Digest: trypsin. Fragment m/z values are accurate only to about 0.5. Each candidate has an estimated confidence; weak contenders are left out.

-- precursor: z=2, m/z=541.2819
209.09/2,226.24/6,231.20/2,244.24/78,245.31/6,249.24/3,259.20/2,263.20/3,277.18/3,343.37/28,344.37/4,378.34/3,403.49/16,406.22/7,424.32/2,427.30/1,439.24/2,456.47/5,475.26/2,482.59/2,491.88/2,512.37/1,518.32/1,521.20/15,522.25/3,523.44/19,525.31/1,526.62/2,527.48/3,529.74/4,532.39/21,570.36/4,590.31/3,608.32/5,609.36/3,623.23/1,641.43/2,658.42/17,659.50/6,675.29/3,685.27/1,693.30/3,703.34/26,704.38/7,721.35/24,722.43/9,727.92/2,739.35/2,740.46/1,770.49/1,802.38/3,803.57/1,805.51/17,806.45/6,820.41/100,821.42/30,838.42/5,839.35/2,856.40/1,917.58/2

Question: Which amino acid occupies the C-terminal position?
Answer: Lysine, i.e. K.

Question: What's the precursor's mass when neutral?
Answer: 1080.549 Da, where the mass equals 2 times (m/z − 1.00728).

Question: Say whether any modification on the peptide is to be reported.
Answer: No, none to report.

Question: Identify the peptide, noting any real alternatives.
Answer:
1. EFFDSIVPK | 0.99

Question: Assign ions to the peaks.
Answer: 244.24 is y_2 | 343.37 is y_3 | 456.47 is y_4 | 658.42 is y_6 | 805.51 is y_7 | 403.49 is y_7 2+ | 277.18 is b_2 | 739.35 is b_6 | 838.42 is b_7 | 226.24 is y_2-H2O | 406.22 is b_3-H2O | 521.20 is b_4-H2O | 608.32 is b_5-H2O | 721.35 is b_6-H2O | 820.41 is b_7-H2O | 917.58 is b_8-H2O | 249.24 is a_2 | 532.39 is parent-H2O 2+ | 522.25 is b_4-H2O isotope | 659.50 is y_6 isotope | 722.43 is b_6-H2O isotope | 806.45 is y_7 isotope | 821.42 is b_7-H2O isotope | 839.35 is b_7 isotope

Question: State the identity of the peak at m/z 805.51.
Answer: m/z 805.51 corresponds to y_7, i.e. the last 7 residues (FDSIVPK), charge 1+.

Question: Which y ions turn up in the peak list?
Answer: y2, y3, y4, y6 and y7.

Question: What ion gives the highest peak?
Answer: m/z: 820.41 | Ion: b_7-H2O | Description: the first 7 residues (EFFDSIV), charge 1+ after loss of water